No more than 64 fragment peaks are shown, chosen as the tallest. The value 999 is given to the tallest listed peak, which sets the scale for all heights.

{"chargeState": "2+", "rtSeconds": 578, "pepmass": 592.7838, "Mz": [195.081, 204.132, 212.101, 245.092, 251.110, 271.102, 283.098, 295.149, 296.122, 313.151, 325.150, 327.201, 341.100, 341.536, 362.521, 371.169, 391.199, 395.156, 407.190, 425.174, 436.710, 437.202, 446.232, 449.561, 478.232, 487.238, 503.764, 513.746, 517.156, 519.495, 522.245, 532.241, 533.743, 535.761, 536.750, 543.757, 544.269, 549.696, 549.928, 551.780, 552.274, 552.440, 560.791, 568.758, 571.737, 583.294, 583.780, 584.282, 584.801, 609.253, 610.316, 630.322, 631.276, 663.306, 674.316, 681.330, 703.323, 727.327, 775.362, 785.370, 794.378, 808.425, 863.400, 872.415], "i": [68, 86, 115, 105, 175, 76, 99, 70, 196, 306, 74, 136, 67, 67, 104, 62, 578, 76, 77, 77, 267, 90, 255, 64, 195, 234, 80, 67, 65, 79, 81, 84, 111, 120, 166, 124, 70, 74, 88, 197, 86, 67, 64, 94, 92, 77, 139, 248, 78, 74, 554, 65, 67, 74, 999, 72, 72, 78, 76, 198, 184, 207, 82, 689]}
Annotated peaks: b2 (212.101) | b3-NH3 (296.122) | b3 (313.151) | y3-CH4SO (327.201) | y3 (391.199) | y8^2+ (436.710) | y9-H2O^2+ (478.232) | y9^2+ (487.238) | y10-CH4SO^2+ (503.764) | y10^2+ (535.761) | precursor-H2O^2+ (583.780) | y6-CH4SO (610.316) | y6 (674.316) | y7 (775.362) | y8 (872.415)
First choice: NPTPTPGEPM[Oxidation]K, 99%
Theoretical neutral mass: 1183.5543 Da
Backbone bonds with an ion: 6 of 10
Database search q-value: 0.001
Protein: Oil body-associated protein 2C (LOC101492455, A0A1S2XCR9)
Residues: 19-29
Observed mass: 1183.553 Da

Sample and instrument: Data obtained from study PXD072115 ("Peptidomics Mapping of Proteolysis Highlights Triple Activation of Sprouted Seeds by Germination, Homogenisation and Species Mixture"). Endogenous peptides loaded on EvoTips; EvoSep One 30 samples-per-day method on a C18 Endurance column (15 cm), 44 min gradient; timsTOF Pro positive mode with TIMS and PASEF data-dependent acquisition, m/z 100-1700. Instrument of acquisition: timsTOF Pro.